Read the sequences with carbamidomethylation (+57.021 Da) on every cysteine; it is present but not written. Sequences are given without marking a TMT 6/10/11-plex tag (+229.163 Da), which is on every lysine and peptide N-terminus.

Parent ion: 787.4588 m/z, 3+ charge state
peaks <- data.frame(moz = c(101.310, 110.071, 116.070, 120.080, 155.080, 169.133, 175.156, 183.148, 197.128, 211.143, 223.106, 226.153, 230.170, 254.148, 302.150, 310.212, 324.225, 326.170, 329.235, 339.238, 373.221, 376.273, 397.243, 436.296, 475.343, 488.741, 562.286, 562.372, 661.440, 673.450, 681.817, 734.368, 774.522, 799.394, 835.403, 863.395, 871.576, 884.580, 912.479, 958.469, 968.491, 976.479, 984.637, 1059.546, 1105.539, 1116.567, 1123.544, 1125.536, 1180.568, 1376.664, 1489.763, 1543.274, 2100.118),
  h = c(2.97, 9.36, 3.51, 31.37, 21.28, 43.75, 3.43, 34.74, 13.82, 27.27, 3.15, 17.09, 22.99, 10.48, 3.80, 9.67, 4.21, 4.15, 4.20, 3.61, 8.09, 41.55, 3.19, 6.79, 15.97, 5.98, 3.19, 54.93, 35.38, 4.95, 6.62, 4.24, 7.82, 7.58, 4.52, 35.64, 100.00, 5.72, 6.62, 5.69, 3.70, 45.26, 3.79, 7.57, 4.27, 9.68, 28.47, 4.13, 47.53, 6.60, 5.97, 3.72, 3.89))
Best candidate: VM[Oxidation]EEEIFGPVLPIVSVK
Confidence in the match: confident, 99%
Not ruled out: none found
Chemical formula: C104[13C]8H184N20[15N]2O30S
Monoisotopic mass: 2359.3479 Da
Precursor error: +2.8 ppm
Backbone bonds with an ion: 11 of 16
Observed mass: 2359.355 Da
Order not shown by the fragments: M2-E5, P9-L11
Explained peaks: {"immonium F": 120.08, "internal GP": 155.08, "internal PV-CO": 169.13, "internal LP-CO": 183.15, "internal PV": 197.13, "internal LP": 211.14, "whole tag": 230.17, "internal GPV": 254.15, "internal FGP": 302.15, "internal PVL": 310.21, "internal LPI": 324.23, "b1": 329.24, "y1": 376.27, "internal PIVS": 397.24, "y6^2": 436.30, "y2": 475.34, "y3": 562.37, "y4": 661.44, "y5": 774.52, "b5-CH4SO": 799.39, "a5": 835.40, "b5": 863.40, "y6": 871.58, "b6-CH4SO": 912.48, "b6-H2O": 958.47, "b6": 976.48, "b7-CH4SO": 1059.55, "b7-H2O": 1105.54, "b8-CH4SO": 1116.57, "b7": 1123.54, "b8": 1180.57, "b11": 1489.76}

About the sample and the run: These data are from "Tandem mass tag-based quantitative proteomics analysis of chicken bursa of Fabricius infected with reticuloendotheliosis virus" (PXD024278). The sample was taken from Gallus gallus. Conditions of this sample: strain: specific-pathogen-free chicken; material: bursa of Fabricius; fraction: 5. Proteolytic enzyme: trypsin. Fragmentation: HCD; instrument: Q Exactive Plus.